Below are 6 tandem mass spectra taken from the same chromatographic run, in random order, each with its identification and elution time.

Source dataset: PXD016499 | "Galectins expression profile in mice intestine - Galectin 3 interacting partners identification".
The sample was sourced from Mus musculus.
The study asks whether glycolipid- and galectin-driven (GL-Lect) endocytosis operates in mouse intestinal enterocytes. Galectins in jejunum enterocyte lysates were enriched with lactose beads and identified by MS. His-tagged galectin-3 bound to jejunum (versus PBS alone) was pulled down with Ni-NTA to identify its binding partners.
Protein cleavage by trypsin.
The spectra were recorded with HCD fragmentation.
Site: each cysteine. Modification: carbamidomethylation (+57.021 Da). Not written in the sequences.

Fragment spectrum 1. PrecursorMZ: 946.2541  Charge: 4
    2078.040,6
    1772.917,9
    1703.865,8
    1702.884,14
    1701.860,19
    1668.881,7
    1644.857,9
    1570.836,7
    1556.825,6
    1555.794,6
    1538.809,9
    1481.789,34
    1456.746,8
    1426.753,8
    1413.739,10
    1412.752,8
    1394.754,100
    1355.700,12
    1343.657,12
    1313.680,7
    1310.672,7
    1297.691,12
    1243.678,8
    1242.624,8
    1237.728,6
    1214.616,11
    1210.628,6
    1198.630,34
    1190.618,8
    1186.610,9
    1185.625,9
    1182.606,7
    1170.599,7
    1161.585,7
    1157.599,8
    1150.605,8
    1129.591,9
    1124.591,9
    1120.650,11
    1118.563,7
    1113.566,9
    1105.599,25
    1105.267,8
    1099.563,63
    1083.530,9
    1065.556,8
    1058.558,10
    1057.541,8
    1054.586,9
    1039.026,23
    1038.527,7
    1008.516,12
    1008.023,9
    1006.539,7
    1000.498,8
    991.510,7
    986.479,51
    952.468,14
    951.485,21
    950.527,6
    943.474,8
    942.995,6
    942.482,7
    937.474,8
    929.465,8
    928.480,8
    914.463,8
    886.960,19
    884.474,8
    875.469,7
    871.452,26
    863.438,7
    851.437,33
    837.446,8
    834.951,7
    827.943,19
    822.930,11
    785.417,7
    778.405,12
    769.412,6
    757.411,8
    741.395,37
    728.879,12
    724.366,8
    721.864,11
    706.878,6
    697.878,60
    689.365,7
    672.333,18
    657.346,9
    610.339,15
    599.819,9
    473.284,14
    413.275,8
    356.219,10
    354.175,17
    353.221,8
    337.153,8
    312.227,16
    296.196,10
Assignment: VLVTGGAGYIGSHTVLELLEAGYSPVVIDNFHNAIR (99%)
What each peak is: 1394.754 [y12+]; 1099.563 [y9+]; 697.878 [y12++]; 986.479 [y8+]; 741.395 [y13++]; 1481.789 [y13+]; 1198.630 [y10+]; 851.437 [y15++]; 871.452 [y7+]; 951.485 [y17++]; 886.960 [y16++]; 1701.860 [y15+]; 827.943 [b17++]; 312.227 [b3+]; 610.339 [y5+]; 473.284 [y4+]; 1008.516 [y18++ iso1]; 1297.691 [y11+]; 822.930 [y14++]; 296.196 [internal-PVV]; 356.219 [internal-LEL]; 1185.625 [y21++]; 599.819 [y10++]; 1008.023 [y18++]; 1644.857 [y14+]; 1772.917 [y16+]; 657.346 [b14++]; 884.474 [b18++]; 757.411 [y6+]; 1412.752 [b15+]; 1157.599 [y33+++]; 1703.865 [b33-NH3++]; 1190.618 [y34+++]; 413.275 [b4+]; 689.365 [y12-NH3++]; 875.469 [b18-H2O++]; 1313.680 [b14+]; 942.482 [y17-H2O++]; 706.878 [b15++]; 1555.794 [y28-NH3++]
RT (min): 98.9

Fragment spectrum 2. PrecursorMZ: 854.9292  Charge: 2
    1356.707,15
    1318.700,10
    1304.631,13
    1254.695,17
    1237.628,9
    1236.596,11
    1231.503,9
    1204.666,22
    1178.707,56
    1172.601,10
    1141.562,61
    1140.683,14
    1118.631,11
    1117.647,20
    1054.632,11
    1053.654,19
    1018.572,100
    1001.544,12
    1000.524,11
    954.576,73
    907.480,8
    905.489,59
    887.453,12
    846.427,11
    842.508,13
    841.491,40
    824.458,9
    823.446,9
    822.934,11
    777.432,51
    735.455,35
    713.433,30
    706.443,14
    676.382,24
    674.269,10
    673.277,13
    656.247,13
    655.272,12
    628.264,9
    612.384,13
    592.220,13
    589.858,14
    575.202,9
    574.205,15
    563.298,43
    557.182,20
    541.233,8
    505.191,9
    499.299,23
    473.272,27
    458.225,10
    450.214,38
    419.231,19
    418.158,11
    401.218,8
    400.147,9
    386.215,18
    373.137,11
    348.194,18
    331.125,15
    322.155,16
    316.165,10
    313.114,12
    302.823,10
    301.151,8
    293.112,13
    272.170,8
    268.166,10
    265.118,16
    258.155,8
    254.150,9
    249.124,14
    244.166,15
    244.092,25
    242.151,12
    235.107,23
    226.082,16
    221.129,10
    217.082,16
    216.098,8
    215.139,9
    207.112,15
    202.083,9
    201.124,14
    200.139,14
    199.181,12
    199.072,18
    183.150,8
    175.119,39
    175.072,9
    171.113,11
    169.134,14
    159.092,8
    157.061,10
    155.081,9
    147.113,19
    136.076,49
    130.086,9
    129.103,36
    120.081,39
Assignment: SSSENSVLQTLLQM[Oxidation]R (99%)
What each peak is: 1018.572 [y8+]; 954.576 [y8-CH4SO+]; 905.489 [y7+]; 777.432 [y6+]; 563.298 [y4+]; 841.491 [y7-CH4SO+]; 175.119 [y1+]; 450.214 [y3+]; 713.433 [y6-CH4SO+]; 244.092 [b3-H2O+]; 676.382 [y5+]; 499.299 [y4-CH4SO+]; 1204.666 [y10+]; 1117.647 [y9+]; 386.215 [y3-CH4SO+]; 322.155 [y2+]; 574.205 [b6-H2O+]; 331.125 [internal-SEN]; 612.384 [y5-CH4SO+]; 673.277 [b7-H2O+]; 592.220 [b6+]; 1001.544 [y8-NH3+]; 313.114 [internal-SEN-H2O]; 418.158 [internal-SSEN]; 822.934 [p-CH4SO++]; 373.137 [b4-H2O+]; 674.269 [b7-NH3+]; 157.061 [b2-H2O+]; 175.072 [b2+]; 505.191 [b5+]; 258.155 [y2-CH4SO+]; 301.151 [internal-NSV]
RT (min): 76.5

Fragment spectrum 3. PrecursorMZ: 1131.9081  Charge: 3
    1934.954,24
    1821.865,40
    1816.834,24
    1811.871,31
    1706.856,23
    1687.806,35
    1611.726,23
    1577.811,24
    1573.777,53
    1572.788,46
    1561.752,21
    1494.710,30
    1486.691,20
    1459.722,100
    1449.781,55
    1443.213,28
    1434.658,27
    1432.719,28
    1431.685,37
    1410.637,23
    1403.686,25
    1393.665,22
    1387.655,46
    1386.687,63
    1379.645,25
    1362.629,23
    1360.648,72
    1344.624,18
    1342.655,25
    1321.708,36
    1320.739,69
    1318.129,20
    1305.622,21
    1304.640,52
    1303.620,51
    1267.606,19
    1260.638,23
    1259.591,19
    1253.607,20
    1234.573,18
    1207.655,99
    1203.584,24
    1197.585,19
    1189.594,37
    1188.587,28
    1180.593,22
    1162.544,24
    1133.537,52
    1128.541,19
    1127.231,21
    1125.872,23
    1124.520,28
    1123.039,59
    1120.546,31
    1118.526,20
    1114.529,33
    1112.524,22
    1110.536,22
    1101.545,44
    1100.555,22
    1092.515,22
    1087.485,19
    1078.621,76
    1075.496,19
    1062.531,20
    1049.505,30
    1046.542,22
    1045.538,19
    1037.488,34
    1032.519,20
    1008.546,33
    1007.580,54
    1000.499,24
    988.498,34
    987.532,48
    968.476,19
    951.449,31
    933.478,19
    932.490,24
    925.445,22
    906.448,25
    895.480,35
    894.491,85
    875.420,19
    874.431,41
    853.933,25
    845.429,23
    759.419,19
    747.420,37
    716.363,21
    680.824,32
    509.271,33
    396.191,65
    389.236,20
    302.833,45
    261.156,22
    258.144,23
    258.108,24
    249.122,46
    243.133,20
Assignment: TFFILHDINSDGVLDEQELEALFTKELEK (99%)
What each peak is: 1459.722 [b13+]; 1207.655 [y10+]; 894.491 [y7+]; 1078.621 [y9+]; 1360.648 [b12+]; 1320.739 [y11+]; 396.191 [b3+]; 1386.687 [y24++]; 1449.781 [y12+]; 1007.580 [y8+]; 1303.620 [b11+]; 987.532 [b8+]; 249.122 [b2+]; 1572.788 [b14+]; 874.431 [b7+]; 1821.865 [y15+]; 1189.594 [b10+ iso1]; 747.420 [y6+]; 1687.806 [b15+]; 1037.488 [b18++]; 1008.546 [y17-H2O++]; 509.271 [b4+]; 680.824 [b12++]; 1494.710 [b26-NH3++]; 1188.587 [b10+]; 1443.213 [y25++]; 853.933 [y14++]; 1342.655 [b12-H2O+]; 1577.811 [y13+]; 1816.834 [b16+]; 258.108 [internal-EQ]; 1934.954 [y16+]; 258.144 [y2-H2O+]; 1706.856 [y14+]; 1260.638 [y22++]; 845.429 [y14-NH3++]; 1318.129 [y23++]; 243.133 [internal-EL]; 389.236 [y3+]; 759.419 [b6+]
RT (min): 102.8

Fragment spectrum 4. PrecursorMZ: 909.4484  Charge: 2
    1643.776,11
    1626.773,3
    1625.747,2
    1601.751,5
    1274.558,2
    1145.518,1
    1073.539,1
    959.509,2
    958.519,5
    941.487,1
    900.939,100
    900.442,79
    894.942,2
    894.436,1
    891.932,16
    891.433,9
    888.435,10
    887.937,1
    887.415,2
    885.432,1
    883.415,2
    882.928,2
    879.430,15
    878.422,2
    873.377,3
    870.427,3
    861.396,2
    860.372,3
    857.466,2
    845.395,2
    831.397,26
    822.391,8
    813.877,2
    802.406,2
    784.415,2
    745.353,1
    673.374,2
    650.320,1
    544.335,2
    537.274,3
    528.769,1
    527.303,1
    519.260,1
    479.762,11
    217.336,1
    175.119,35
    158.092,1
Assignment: NLGFSPEDREENVRR (99%)
What each peak is: 900.939 [p-NH3++]; 900.442 [p-H2O++]; 175.119 [y1+]; 479.762 [y7++]; 1643.776 [b14+]; 822.391 [b14++]; 958.519 [y7+]; 537.274 [y8++]; 860.372 [b8+]; 1626.773 [b14-NH3+]; 1625.747 [b14-H2O+]; 673.374 [y5+]; 802.406 [y6+]; 544.335 [y4+]; 813.877 [b14-NH3++]; 784.415 [y6-H2O+]; 1274.558 [b11+]; 519.260 [b5+]; 941.487 [y7-NH3+]; 1145.518 [b10+]; 528.769 [y8-NH3++]; 745.353 [b7+]; 1073.539 [y8+]; 650.320 [y10++]; 158.092 [y1-NH3+]; 527.303 [y4-NH3+]
RT (min): 33.2

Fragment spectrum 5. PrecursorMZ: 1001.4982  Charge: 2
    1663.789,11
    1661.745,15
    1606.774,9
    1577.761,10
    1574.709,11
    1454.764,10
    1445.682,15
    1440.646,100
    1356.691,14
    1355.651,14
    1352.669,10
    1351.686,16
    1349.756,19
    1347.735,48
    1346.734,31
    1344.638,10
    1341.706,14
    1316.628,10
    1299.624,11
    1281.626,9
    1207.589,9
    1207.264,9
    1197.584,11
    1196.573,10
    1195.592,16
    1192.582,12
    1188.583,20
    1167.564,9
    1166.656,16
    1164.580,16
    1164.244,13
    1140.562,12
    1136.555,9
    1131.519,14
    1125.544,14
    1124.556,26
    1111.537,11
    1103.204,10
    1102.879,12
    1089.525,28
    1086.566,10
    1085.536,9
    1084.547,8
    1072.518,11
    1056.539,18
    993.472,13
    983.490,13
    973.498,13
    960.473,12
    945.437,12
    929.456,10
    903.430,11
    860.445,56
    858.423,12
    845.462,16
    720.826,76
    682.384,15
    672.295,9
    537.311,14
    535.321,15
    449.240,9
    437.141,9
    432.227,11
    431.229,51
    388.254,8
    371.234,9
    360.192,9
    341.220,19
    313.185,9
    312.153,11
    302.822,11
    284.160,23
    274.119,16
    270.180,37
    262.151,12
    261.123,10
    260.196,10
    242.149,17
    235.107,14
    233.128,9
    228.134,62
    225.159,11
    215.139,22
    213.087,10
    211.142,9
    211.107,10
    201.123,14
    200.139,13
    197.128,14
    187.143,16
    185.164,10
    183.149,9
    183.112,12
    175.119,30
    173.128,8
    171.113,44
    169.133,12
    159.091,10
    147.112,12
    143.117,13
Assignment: LNLSEEQVEDYFFQLK (99%)
What each peak is: 228.134 [b2+]; 1089.525 [y8+]; 1188.583 [y9+]; 341.220 [b3+]; 845.462 [y6+]; 1445.682 [y11+]; 682.384 [y5+]; 535.321 [y4+]; 1661.745 [y13+]; 200.139 [a2+]; 147.112 [y1+]; 960.473 [y7+]; 1072.518 [y8-NH3+]; 1299.624 [y10-NH3+]; 1574.709 [y12+]; 211.107 [b2-NH3+]; 260.196 [y2+]; 1316.628 [y10+]; 371.234 [y3-NH3+]; 388.254 [y3+]
RT (min): 93.3

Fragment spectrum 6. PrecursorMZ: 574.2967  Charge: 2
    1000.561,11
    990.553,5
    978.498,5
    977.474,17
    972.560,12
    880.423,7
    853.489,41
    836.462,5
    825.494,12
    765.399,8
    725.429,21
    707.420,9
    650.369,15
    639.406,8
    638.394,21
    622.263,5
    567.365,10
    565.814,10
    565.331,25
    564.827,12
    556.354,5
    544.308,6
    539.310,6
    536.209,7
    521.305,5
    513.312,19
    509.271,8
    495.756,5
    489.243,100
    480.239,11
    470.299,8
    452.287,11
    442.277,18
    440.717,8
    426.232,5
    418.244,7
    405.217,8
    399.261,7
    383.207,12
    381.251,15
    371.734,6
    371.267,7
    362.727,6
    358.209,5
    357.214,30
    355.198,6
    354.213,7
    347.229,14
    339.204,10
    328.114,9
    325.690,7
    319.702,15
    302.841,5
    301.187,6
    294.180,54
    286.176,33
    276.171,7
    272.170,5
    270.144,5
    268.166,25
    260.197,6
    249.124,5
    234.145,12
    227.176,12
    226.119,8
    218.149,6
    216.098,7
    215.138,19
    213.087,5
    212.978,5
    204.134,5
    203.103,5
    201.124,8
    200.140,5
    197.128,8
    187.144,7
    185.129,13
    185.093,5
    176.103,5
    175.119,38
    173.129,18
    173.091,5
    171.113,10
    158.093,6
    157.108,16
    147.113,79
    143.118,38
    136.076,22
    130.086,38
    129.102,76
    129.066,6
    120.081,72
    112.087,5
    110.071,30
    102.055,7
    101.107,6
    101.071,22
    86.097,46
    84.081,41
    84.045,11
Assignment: GLPDDHAGPIR (99%)
What each peak is: 489.243 [y9++]; 86.097 [immonium L/I]; 175.119 [y1+]; 143.118 [a2+]; 110.071 [immonium H]; 268.166 [b3+]; 513.312 [y5+]; 442.277 [y4+]; 977.474 [y9+]; 157.108 [y1-H2O+]; 650.369 [y6+]; 383.207 [y7++]; 480.239 [y9-H2O++]; 339.204 [internal-AGPI]; 171.113 [b2+]; 328.114 [internal-PDD]; 226.119 [internal-AGP]; 765.399 [y7+]; 440.717 [y8++]; 536.209 [internal-PDDHA]; 325.690 [y6++]; 880.423 [y8+]; 158.093 [y1-NH3+]; 112.087 [immonium R-NH3]
Looks chimeric with: RPVTLASQFK, 2+, precursor 573.84. Ions: 147.113 [y1+]; 294.180 [y2+]; 509.271 [y4+]; 567.365 [b5+]; 638.394 [b6+]; 725.429 [b7+]; 853.489 [b8+]; 1000.561 [b9+]
RT (min): 32.3